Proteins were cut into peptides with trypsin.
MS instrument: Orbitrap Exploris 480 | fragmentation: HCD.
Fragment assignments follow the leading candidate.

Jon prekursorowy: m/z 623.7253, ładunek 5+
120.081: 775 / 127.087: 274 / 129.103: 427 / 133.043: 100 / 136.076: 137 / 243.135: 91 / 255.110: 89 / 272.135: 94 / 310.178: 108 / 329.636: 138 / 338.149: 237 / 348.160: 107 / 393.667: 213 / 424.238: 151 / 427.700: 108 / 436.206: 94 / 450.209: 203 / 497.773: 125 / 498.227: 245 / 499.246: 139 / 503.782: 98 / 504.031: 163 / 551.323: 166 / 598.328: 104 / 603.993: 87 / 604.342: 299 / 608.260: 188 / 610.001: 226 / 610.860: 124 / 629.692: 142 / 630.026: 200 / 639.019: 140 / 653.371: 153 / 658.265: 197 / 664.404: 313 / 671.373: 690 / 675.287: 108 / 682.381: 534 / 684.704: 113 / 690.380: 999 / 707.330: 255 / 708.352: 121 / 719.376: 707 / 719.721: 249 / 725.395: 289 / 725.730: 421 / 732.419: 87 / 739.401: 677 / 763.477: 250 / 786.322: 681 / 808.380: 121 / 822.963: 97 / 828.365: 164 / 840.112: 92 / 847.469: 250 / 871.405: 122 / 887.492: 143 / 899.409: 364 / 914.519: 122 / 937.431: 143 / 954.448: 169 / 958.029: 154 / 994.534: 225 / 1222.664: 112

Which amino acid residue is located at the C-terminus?
It is arginine (R).

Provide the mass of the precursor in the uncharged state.
From (m/z − 1.00728) × 5 we get 3113.590 Da.

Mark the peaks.
604.34 y6, 719.38 y7, 847.47 y8, 424.24 y8++, 994.53 y9, 497.77 y9++, 610.86 y11++, 732.42 y13++, 914.52 y17++, 610.00 y17+++, 958.03 y18++, 639.02 y18+++, 671.37 y19+++, 690.38 y20+++, 739.40 y21+++, 272.14 b2, 498.23 b4, 658.27 b5, 329.64 b5++, 786.32 b6, 393.67 b6++, 899.41 b7, 450.21 b7++, 255.11 b2-NH3, 120.08 imm F, 133.04 imm C(cam)

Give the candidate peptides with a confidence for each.
* DRPEC[+57.0215]QLFGPSGGHLKDLLFKDSATGLR	almost certain, 99%

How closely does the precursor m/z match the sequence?
Calc. m/z 623.7216, error +5.9 ppm.